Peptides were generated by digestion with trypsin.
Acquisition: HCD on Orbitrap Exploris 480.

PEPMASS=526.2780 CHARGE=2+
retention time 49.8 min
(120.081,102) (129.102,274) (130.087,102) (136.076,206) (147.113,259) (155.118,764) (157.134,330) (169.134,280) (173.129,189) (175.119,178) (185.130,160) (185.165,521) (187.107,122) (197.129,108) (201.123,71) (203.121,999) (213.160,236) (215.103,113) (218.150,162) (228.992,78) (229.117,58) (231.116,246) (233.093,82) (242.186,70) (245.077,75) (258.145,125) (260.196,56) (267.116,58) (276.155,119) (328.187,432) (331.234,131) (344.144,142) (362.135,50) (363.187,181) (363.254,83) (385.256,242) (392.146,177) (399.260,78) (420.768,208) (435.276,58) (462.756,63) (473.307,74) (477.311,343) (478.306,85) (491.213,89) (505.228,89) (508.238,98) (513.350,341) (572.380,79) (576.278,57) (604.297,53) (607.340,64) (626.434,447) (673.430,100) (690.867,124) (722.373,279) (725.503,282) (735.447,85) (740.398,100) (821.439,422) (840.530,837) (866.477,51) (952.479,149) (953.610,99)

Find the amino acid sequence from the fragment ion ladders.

Precursor record: m/z 526.2780 | charge 2+ | neutral mass 1050.541 Da.

y series from the C-terminal end, starting value H2O + H+ (19.018):
y1 147.113: +128.095 = K
y2 218.150: +71.037 = A
y3 331.234: +113.084 = L/I
y4 478.306: +147.072 = F
y5 607.340: +129.034 = E
y6 722.373: +115.033 = D
y7 821.439: +99.066 = V
y8 952.479: +131.040 = M
Whole peptide (MH+) minus the last y ion: 99.07 = V

The assignment is VMVDEFLAK, and calculation gives its mass as 1050.542 Da. Telling L from I takes more than these masses.

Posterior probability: 99%
Ions assigned:
  203.121 a2
  821.439 y7
  722.373 y6
  129.102 y1-H2O
  147.113 y1
  231.116 b2
  392.146 internal DEF
  218.150 y2
  952.479 y8
  344.144 internal VDE
  331.234 y3
  120.081 immonium F
  130.087 y1-NH3
  491.213 internal VDEF
  505.228 internal DEFL
  478.306 y4
  201.123 y2-NH3
  607.340 y5